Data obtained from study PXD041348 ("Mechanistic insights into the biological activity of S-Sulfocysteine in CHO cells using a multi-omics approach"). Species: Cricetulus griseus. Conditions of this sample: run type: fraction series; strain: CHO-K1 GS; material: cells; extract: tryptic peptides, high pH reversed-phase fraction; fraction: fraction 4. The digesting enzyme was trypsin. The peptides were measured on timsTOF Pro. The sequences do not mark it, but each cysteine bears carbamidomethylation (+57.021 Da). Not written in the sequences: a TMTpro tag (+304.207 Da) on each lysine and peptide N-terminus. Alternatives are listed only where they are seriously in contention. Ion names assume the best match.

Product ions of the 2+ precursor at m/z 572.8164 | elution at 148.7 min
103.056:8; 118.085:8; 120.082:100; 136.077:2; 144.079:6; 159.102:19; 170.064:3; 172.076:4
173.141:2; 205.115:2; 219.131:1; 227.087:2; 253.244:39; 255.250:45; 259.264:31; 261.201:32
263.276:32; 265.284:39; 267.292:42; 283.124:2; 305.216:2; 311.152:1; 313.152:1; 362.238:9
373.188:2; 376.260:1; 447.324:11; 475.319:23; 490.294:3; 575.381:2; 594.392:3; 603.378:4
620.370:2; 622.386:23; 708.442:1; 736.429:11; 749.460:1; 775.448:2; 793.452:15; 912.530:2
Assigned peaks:
* 120.082 = imm. F
* 622.386 = b3+
* 475.319 = b2+
* 793.452 = b5+
* 736.429 = b4+
* 447.324 = a2+
* 362.238 = b1+
* 118.085 = y1+
* 594.392 = a3+
* 205.115 = y2+
* 305.216 = cleaved tag
* 775.448 = b5-H2O+
Proposed peptide: GIFNGFSV, probability 99%
Mods: only the fixed ones | Chemical formula: C48[13C]7H82N10[15N]2O14 | Calculated monoisotopic mass: 1143.6249 Da | Precursor mass error: -5.8 ppm | Intensity explained: 39% | Bonds covered: 7 of 7 | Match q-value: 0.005 | Neutral mass: 1143.618 Da